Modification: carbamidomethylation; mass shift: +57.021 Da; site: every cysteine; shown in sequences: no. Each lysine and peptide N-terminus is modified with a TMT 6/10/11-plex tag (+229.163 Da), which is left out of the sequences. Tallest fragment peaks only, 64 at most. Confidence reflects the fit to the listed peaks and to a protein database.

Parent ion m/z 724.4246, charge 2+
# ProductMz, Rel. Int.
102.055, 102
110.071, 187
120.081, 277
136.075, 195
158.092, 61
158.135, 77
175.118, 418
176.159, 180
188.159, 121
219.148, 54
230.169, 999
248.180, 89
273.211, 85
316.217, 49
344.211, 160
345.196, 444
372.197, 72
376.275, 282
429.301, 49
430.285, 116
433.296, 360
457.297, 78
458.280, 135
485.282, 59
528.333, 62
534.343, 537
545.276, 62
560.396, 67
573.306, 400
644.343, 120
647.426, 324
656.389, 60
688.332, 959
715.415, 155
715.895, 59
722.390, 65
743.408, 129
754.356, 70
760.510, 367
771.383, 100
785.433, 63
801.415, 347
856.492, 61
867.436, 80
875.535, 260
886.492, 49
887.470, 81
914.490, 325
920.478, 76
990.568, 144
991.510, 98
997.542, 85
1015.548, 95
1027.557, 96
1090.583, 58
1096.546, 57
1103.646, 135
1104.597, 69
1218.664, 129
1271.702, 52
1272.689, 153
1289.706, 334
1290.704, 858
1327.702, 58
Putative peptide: DIDDILTGK
Confidence in the match: 0.99
Molecular formula: C58[13C]8H112N12[15N]2O21 | Monoisotopic mass: 1446.8336 Da | Precursor mass error: +0.8 ppm | Matched intensity: 51% | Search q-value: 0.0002 | Organism: Nematostella vectensis | Order not shown by the fragments: none
Marked peaks: cleaved tag 230.169, b1 345.196, y1 376.275, a2 430.285, y2 433.296, b2 458.280, y3 534.343, b3 573.306, y4 647.426, b4 688.332, p-18(2+) 715.415, y5 760.510, b5 801.415, y6 875.535, y7 990.568, b7-18 997.542, b7 1015.548, y8 1103.646

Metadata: Organism(s): Nematostella vectensis. Sample conditions: material: decellularized mesoglea (extracellular matrix). Proteolysis was carried out with trypsin. Measured on Q Exactive.